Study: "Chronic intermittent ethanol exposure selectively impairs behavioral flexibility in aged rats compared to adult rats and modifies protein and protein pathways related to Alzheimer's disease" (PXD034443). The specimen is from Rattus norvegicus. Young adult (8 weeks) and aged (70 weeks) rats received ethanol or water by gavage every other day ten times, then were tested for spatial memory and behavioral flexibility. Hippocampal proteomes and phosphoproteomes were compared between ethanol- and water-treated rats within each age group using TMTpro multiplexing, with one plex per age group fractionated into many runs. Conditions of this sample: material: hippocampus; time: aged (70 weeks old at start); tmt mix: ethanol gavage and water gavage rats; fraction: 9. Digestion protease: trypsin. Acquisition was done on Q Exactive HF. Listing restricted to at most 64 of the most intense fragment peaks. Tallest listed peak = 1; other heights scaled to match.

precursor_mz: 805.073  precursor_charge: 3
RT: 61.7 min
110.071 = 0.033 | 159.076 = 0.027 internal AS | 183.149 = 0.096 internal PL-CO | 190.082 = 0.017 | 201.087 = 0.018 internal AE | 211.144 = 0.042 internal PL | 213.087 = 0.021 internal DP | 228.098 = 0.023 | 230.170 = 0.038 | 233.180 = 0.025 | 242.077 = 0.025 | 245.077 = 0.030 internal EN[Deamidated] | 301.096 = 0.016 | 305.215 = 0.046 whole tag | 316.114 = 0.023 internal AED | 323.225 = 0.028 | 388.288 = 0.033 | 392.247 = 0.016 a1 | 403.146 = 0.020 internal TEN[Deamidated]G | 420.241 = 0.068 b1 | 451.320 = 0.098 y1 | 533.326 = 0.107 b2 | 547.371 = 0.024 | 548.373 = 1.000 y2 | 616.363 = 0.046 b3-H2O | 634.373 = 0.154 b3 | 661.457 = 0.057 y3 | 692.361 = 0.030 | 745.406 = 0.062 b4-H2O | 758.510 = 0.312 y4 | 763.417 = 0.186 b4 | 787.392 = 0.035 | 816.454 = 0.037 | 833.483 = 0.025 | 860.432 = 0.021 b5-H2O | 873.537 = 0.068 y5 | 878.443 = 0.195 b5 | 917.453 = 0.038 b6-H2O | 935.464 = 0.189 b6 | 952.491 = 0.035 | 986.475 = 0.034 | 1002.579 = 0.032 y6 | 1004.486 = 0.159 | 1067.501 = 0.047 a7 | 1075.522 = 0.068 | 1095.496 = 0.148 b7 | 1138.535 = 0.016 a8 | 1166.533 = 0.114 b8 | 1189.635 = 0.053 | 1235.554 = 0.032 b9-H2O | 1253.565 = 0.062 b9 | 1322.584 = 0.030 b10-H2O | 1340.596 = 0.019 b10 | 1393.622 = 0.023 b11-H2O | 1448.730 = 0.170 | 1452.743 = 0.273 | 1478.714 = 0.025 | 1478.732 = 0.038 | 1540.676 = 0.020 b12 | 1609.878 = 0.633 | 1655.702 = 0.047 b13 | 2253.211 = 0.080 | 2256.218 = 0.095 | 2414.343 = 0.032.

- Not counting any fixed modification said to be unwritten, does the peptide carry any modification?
  Yes, the peptide is modified: a TMTpro tag on the N-terminus, deamidation on N5, carbamidomethylation on C7 and a TMTpro tag on K17.

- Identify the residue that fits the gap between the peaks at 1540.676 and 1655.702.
  That is a gap of 115.026, so it matches aspartate (D) (residue mass 115.027).

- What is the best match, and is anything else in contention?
  #1 [TMTpro]-DITEN[Deamidated]GC[Carbamidomethyl]ASSAEDPLPK[TMTpro] (0.99)

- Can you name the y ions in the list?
  y1, y2, y3, y4, y5 and y6.